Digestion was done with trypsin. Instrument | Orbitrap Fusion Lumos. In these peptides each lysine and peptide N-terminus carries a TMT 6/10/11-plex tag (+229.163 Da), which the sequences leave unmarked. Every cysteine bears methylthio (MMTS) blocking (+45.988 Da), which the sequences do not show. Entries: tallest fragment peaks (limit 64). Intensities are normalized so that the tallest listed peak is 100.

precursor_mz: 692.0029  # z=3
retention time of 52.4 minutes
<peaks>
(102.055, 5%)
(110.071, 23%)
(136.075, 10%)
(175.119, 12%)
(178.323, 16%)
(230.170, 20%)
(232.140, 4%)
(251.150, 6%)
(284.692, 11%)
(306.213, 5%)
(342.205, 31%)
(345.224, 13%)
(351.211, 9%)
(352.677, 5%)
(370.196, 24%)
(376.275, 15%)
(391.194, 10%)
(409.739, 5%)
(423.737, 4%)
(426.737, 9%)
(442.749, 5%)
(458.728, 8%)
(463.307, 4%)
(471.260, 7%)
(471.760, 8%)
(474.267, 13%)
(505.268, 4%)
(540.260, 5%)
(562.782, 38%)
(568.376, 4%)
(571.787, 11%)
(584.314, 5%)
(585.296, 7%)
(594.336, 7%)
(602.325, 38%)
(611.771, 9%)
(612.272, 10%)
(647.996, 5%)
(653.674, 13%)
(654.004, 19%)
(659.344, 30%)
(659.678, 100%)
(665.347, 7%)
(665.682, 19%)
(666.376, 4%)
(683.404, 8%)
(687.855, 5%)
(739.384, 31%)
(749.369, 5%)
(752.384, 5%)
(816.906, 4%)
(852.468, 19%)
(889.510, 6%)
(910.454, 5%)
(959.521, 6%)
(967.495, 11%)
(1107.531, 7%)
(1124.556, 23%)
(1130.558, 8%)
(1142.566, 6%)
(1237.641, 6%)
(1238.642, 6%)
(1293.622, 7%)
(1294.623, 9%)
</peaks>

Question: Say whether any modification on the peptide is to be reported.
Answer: Yep: phosphorylation on S3.

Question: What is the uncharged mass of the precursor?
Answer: The m/z less the proton mass (1.00728), all multiplied by 3, is 2072.987 Da.

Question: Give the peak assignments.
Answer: y1 +R 175.119, y2 +G 232.140, y3 +I 345.224, y4 +E 474.267, y5 +Q 602.325, y6 +H 739.384, y6²⁺ 370.196, y7 +I 852.468, y7²⁺ 426.737, y8 +D 967.495, y9 +Y 1130.558, y10 +Y 1293.622, b4²⁺ 391.194, b7²⁺ +YYD 611.771, y5-H2O 584.314, y5-NH3 585.296, b3-H3PO4 568.376, b3-H3PO4²⁺ 284.692, b4-H3PO4 683.404, b4-H3PO4²⁺ 342.205, b5-H3PO4²⁺ 423.737, b6-H3PO4²⁺ 505.268, b7-H3PO4 1124.556, b7-H3PO4²⁺ 562.782, b8-H3PO4 1237.641, b9-H3PO4²⁺ 687.855, parent-H3PO4³⁺ 659.344, internal-IH 251.150, imm(E) 102.055, imm(H) 110.071, imm(Y) 136.075, tag ion 230.170, b7²⁺+i 612.272, b8-H3PO4+i 1238.642, y10+i 1294.623

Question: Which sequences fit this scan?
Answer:
* RLS(ph)DYYDIHQEIGR - very high, 99%

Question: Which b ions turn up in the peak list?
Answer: b4 and b7.

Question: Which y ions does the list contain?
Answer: y1, y2, y3, y4, y5, y6, y7, y8, y9 and y10.